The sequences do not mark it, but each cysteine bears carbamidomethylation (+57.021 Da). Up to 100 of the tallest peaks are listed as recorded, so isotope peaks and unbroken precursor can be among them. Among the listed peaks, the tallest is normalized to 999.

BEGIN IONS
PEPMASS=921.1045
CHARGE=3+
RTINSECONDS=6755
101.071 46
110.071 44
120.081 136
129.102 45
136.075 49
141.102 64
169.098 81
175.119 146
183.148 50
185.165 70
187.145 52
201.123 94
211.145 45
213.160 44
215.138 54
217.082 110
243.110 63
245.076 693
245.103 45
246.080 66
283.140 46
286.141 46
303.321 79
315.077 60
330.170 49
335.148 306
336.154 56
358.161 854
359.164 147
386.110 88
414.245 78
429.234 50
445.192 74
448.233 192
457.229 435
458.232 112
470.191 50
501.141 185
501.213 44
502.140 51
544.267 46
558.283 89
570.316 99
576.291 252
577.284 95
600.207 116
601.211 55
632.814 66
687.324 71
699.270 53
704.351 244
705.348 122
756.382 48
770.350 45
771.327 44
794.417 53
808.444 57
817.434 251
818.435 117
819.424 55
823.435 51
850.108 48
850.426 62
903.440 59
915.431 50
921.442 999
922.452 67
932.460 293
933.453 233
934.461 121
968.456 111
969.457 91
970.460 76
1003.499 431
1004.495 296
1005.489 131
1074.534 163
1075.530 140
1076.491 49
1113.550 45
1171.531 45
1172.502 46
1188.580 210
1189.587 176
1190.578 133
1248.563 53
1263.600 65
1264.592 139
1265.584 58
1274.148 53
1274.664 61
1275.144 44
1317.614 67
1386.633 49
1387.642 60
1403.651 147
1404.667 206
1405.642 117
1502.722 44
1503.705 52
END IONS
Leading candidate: DEIVLSGNSVEDVSQ[Deamidated]NAADLQQICR
P(correct): 70%
Runners-up: DEIVLSGN[Deamidated]SVEDVSQNAADLQQICR, probability 15%; DEIVLSGNSVEDVSQNAADLQQICR via the M+1 peak, probability 10%
Precursor neutral mass: 2760.292 Da
Fragment annotation (first sequence):
b3	358.161
b2	245.076
b4	457.229
y8	1003.499
y2	335.148
y8 iso1	1004.495
y7	932.460
y4	576.291
y6	817.434
y5	704.351
y10	1188.580
y3	448.233
y10 iso1	1189.587
y9	1074.534
b3 iso1	359.164
y1	175.119
y9 iso1	1075.530
y8 iso2	1005.489
y5 iso1	705.348
y6 iso1	818.435
b4 iso1	458.232
a2	217.082
b5	570.316
int. LS	201.123
y4-H2O	558.283
y5-NH3	687.324
int. IV-CO	185.165
y11	1317.614
b2 iso1	246.080
y12-H2O iso1	1387.642
y2 iso1	336.154
y13	1503.705
a4	429.234
b9	915.431
y12-H2O	1386.633
a3	330.170
imm. Q	101.071
int. IV	213.160

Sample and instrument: Protein digestion was performed with trypsin. Fragmentation was carried out by HCD.